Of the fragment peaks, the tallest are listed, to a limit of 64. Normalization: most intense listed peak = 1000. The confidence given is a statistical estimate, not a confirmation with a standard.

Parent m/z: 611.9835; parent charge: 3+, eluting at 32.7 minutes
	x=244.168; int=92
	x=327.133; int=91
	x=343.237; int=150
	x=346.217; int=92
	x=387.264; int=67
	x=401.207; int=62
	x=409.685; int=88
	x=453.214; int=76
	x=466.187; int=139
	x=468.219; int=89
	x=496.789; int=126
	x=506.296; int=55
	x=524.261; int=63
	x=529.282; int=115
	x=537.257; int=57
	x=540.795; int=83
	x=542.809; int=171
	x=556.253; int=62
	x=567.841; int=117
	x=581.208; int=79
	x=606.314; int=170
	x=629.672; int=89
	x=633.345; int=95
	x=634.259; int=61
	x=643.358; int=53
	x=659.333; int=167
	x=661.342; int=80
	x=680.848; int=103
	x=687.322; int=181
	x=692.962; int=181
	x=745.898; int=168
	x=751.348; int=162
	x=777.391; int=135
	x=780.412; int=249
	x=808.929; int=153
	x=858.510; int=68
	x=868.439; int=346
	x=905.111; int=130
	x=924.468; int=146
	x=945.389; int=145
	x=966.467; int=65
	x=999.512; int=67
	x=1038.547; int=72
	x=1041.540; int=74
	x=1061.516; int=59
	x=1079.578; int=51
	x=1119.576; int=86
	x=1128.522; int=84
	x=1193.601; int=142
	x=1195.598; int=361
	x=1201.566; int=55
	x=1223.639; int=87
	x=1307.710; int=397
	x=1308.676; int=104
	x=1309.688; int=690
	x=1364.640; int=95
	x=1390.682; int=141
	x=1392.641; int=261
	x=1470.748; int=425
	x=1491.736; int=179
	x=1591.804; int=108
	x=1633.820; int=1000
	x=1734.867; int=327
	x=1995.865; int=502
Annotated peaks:
244.17 → y2
343.24 → y3
506.30 → y4
537.26 → int(HHYV)
606.31 → prec-NH3^3
643.36 → y5
780.41 → y6
1079.58 → y8
1307.71 → y10
1470.75 → y11
1633.82 → y12
1734.87 → y13
Best match: VTYYLDWIHHYVPK - high
Formula: C91H124N20O21 | Backbone bonds with an ion: 10 of 13 | Precursor neutral mass: 1832.929 Da

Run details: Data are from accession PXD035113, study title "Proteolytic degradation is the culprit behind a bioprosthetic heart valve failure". The sample material stems from Homo sapiens. Enzyme used for proteolysis: trypsin. Source instrument: maXis.